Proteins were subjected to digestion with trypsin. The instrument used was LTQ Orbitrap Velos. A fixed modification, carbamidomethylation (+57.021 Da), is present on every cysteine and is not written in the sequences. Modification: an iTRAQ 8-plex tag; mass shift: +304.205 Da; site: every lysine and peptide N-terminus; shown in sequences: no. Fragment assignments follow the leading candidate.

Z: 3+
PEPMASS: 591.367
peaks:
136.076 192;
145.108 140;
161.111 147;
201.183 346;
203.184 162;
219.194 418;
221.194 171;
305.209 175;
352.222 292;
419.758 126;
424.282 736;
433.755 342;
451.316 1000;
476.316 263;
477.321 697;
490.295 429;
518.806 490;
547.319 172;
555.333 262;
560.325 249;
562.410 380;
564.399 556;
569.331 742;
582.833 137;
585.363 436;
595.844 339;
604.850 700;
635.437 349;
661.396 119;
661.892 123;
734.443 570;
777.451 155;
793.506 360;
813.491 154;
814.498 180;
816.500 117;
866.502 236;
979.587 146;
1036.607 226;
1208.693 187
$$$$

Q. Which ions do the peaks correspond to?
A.
  136.076 immonium Y
  352.222 b3(2+)
  433.755 b4(2+)
  451.316 y1
  490.295 b5(2+)
  518.806 b6(2+)
  560.325 b7-H2O(2+)
  564.399 y2
  569.331 b7(2+)
  585.363 parent-H2O(3+)
  595.844 b8-H2O(2+)
  604.850 b8(2+)
  635.437 y3
  661.396 b9(2+)
  661.892 b9(2+) iso1
  793.506 y5
  866.502 b4
  979.587 b5
  1036.607 b6
  1208.693 b8

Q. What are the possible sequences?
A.
* RLEYLGTALK, probability 0.99

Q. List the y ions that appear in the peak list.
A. y1, y2, y3 and y5.

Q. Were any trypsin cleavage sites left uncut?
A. 1; cleavage was missed after R1.

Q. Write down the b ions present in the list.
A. b3, b4, b5, b6, b7, b8 and b9.

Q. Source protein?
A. DUF1499 domain-containing protein (PTTT1_LOCUS21154, A0A8J9TL52), residues 175 to 184.